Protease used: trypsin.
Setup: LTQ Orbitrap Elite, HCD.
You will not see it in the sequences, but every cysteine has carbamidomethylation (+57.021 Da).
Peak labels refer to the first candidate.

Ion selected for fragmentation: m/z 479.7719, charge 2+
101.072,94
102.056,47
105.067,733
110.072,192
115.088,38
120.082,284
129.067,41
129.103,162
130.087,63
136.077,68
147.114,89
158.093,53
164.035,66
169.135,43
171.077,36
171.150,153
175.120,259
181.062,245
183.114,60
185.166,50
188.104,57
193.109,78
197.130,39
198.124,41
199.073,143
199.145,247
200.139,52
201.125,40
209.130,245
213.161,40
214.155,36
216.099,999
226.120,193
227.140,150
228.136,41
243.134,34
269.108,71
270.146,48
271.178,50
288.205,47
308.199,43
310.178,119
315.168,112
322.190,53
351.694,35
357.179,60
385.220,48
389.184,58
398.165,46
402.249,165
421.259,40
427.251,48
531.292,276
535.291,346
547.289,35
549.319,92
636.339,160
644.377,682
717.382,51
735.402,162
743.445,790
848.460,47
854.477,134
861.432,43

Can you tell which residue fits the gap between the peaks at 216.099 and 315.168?
Observed difference: 99.069. Matching residue: valine (V). Residue mass: 99.068.

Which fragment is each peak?
175.120 y1 +R; 288.205 y2 +L; 402.249 y3 +N; 531.292 y4 +E; 644.377 y5 +L; 743.445 y6 +V; 216.099 b2 +SQ; 315.168 b3 +V; 158.093 y1-NH3; 271.178 y2-NH3; 385.220 y3-NH3; 854.477 y7-NH3; 427.251 y7-H2O++; 199.073 b2-NH3; 188.104 a2; 185.166 int. VL-CO; 200.139 int. QV-CO; 213.161 int. VL; 228.136 int. QV; 243.134 int. LE; 357.179 int. LEN; 101.072 imm(Q); 102.056 imm(E)

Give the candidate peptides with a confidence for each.
SQVLENLR
Conf.: 99%
Could also be: n/a

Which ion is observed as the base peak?
That's b2 at m/z 216.099, in other words the first 2 residues (SQ), charge 1+.

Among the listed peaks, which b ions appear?
b2 and b3.

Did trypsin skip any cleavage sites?
Missed cleavages: none.

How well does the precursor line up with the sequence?
The calculated value is m/z 479.7694, and the resulting error is +5.1 ppm.